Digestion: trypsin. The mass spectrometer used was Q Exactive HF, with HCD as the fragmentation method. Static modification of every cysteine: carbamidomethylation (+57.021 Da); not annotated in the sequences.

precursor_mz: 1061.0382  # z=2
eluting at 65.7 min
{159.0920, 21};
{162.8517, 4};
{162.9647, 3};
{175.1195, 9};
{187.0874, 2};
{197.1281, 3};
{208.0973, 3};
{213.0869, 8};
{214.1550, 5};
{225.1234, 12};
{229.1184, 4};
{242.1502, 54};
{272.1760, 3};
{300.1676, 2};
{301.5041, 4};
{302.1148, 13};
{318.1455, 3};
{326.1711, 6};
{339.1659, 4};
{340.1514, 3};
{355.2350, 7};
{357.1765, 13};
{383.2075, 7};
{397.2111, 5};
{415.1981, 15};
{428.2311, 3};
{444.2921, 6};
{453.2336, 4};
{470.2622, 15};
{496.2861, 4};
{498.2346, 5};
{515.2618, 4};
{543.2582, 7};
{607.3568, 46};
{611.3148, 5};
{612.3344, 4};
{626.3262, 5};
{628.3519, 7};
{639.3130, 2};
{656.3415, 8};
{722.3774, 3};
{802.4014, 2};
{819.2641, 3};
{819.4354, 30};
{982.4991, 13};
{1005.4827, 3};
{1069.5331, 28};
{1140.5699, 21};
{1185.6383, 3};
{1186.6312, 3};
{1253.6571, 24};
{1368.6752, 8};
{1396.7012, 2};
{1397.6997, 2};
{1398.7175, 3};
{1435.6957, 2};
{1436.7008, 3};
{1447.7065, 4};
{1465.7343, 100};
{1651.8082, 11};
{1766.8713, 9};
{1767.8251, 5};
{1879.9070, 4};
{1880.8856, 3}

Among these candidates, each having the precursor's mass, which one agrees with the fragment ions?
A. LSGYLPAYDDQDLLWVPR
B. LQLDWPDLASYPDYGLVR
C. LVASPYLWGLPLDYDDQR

The answer is B. How many b and y ions match? 2 for A, 17 for B and 1 for C.

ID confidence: secure
Annotated peaks:
y1+	175.1195
y4+	444.2921
y5+	607.3568
y6+	722.3774
y7+	819.4354
y8+	982.4991
y9+	1069.5331
y10+	1140.5699
y11+	1253.6571
y12+	1368.6752
y13+	1465.7343
y14+	1651.8082
y16+	1879.9070
b2+	242.1502
b3+	355.2350
b4+	470.2622
b5+	656.3415
b2-NH3+	225.1234
b4-NH3+	453.2336
b5-NH3+	639.3130
a2+	214.1550
int(PD)	213.0869
int(LD)	229.1184
int(DW)	302.1148
int(PDL)	326.1711
int(QLD)	357.1765
int(PDLA)	397.2111
int(LDW)	415.1981
int(QLDW)	543.2582
W immonium	159.0920